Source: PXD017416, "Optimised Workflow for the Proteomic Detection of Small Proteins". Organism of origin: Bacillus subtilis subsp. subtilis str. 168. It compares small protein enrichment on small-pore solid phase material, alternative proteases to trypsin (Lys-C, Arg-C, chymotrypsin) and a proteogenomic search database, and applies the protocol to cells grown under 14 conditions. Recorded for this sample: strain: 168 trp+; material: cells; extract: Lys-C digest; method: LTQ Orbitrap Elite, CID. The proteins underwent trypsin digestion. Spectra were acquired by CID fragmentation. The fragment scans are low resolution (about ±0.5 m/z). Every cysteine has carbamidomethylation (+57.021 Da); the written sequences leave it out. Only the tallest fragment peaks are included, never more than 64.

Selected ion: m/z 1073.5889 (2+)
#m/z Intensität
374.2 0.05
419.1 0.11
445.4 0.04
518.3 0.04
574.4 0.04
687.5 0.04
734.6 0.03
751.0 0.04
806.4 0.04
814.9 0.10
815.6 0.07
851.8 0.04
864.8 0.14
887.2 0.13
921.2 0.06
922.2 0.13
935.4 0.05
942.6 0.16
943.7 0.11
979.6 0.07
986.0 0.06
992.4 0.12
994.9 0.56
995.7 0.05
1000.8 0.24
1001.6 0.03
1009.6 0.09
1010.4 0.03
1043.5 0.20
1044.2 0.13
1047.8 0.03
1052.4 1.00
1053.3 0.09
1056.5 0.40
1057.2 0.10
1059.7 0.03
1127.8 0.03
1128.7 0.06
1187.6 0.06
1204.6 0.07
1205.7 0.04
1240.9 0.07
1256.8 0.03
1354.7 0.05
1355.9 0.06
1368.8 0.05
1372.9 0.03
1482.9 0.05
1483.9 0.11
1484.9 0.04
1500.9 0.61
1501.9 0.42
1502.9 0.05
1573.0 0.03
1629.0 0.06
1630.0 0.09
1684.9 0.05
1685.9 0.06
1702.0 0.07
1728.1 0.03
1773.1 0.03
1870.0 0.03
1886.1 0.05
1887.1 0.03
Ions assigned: 374.2 is y3 +INK, 445.4 is y4 +A, 574.4 is y5 +E, 687.5 is y6 +L, 942.6 is y8 +RV, 1128.7 is y10 +AD, 1256.8 is y11 +Q, 1500.9 is y13 +PF, 751.0 is y13^2, 1629.0 is y14 +K, 814.9 is y14^2, 1728.1 is y15 +V, 864.8 is y15^2, 921.2 is y16^2 +I, 994.9 is y17^2 +F, 419.1 is b3 +[+43.0058]-DFI, 518.3 is b4 +V, 1204.6 is b10, 1573.0 is b13 +RVL, 1702.0 is b14 +E, 1773.1 is b15 +A, 887.2 is b15^2, 1886.1 is b16 +I, 1482.9 is y13-H2O, 1483.9 is y13-NH3, 1187.6 is b10-NH3, 1684.9 is b14-NH3, 1000.8 is b17^2 or b8-H2O, 943.7 is y8+i, 1205.7 is b10+i, 1484.9 is y13-NH3+i, 1501.9 is y13+i, 1685.9 is b14-NH3+i, 1887.1 is b16+i
Suggested sequence: [+43.0058]-DFIVKPFQADRVLEAINK
Estimated probability: 0.85
Runners-up: none
Formula: C98H156N26O28; Monoisotopic mass: 2145.1582 Da; Matched intensity: 54%; Bonds covered: 13 of 17; Organism: Bacillus subtilis; Precursor neutral mass: 2145.163 Da; Residues whose order the peaks leave open: P6-F7, A9-D10, R11-V12, N17-K18